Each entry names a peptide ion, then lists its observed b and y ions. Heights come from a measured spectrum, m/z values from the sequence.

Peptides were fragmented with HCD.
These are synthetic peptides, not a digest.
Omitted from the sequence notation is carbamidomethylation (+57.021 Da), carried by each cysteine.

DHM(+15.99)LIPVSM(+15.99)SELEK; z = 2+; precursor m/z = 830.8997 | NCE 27
147.1128|3 "y1"
253.0931|34 "b2"
276.1554|2 "y2"
389.2395|2 "y3"
400.1285|25 "b3"
513.2126|47 "b4"
605.3141|2 "y5"
626.2966|53 "b5"
752.3495|1 "y6"
773.3862|6 "y13++"
839.3815|7 "y7"
938.4500|1 "y8"
1035.5027|100 "y9"
1148.5868|14 "y10"
1261.6708|9 "y11"
1408.7062|7 "y12"

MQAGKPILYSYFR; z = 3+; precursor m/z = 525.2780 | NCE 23
260.1064|32 "b2"
286.6450|1 "y4++"
322.1874|2 "y2"
331.1435|4 "b3"
363.7020|3 "b7++"
368.1767|7 "y5++"
420.2440|9 "b8++"
424.7187|1 "y6++"
485.2507|5 "y3"
501.7757|3 "b9++"
516.2599|3 "b5"
529.7871|4 "y8++"
572.2827|19 "y4"
593.8346|2 "y9++"
622.3453|11 "y10++"
657.8639|100 "y11++"
721.8932|24 "y12++"
726.3967|3 "b7"
735.3461|20 "y5"
839.4808|5 "b8"
848.4301|5 "y6"
1058.5669|11 "y8"

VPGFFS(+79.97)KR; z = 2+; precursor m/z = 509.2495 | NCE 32
175.1190|20 "y1"
197.1284|12 "b2"
254.1499|4 "b3"
303.2139|13 "y2"
382.6782|1 "y5++"
401.2183|2 "b4"
459.7153|100 "y7++"
470.2123|2 "y3"
617.2807|4 "y4"
764.3491|3 "y5"
821.3705|16 "y6"
918.4233|7 "y7"

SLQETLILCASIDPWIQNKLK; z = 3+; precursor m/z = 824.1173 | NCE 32
147.1128|12 "y1"
201.1234|34 "b2"
260.1969|11 "y2"
329.1819|18 "b3"
388.2918|4 "y3"
458.2245|9 "b4"
502.3347|13 "y4"
513.8083|26 "y8++"
559.2722|6 "b5"
571.3218|5 "y9++"
627.8639|3 "y10++"
630.3933|24 "y5"
671.3799|4 "y11++"
672.3563|7 "b6"
706.8984|11 "y12++"
743.4774|17 "y6"
785.4404|5 "b7"
786.9138|16 "y13++"
843.4558|20 "y14++"
899.9979|13 "y15++"
929.5567|6 "y7"
956.5399|7 "y16++"
1007.0637|5 "y17++"
1026.6095|100 "y8"
1071.5850|5 "y18++"
1135.6143|3 "y19++"
1141.6365|33 "y9"
1254.7205|8 "y10"
1341.7526|19 "y11"
1412.7897|18 "y12"
1572.8203|13 "y13"
1685.9043|5 "y14"

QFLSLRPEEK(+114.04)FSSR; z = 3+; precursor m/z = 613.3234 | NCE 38
175.1190|18 "y1"
262.1510|4 "y2"
276.1343|5 "b2"
349.1830|11 "y3"
496.2514|17 "y4"
547.2673|9 "y8++"
625.3178|15 "y9++"
681.8599|24 "y10++"
725.3759|100 "y11++"
738.3893|10 "y5"
781.9179|84 "y12++"
842.4883|3 "b7"
855.4521|21 "y13++"
867.4319|9 "y6"
996.4745|4 "y7"
1093.5272|37 "y8"
1100.5735|4 "b9"

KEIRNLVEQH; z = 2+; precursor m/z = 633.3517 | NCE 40
156.0768|100 "y1"
284.1353|1 "y2"
377.7321|2 "b6++"
413.1779|2 "y3"
427.2664|2 "b7++"
527.3300|3 "b4"
641.3729|2 "b5"
754.4570|5 "b6"
853.5254|8 "b7"
982.5680|22 "b8"
1110.6266|12 "b9"

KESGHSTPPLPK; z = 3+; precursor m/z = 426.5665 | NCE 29
147.1128|21 "y1"
244.1656|100 "y2"
258.1448|1 "b2"
270.1323|21 "b5++"
276.1812|30 "y5++"
313.6483|12 "b6++"
357.2496|3 "y3"
364.1721|7 "b7++"
402.1983|6 "b4"
412.6985|15 "b8++"
438.7505|4 "y8++"
454.3024|17 "y4"
461.2249|20 "b9++"
467.2613|3 "y9++"
510.7773|8 "y10++"
517.7669|6 "b10++"
539.2573|12 "b5"
551.3552|79 "y5"
566.2933|14 "b11++"
575.2986|11 "y11++"
652.4028|11 "y6"
727.3369|9 "b7"
739.4349|13 "y7"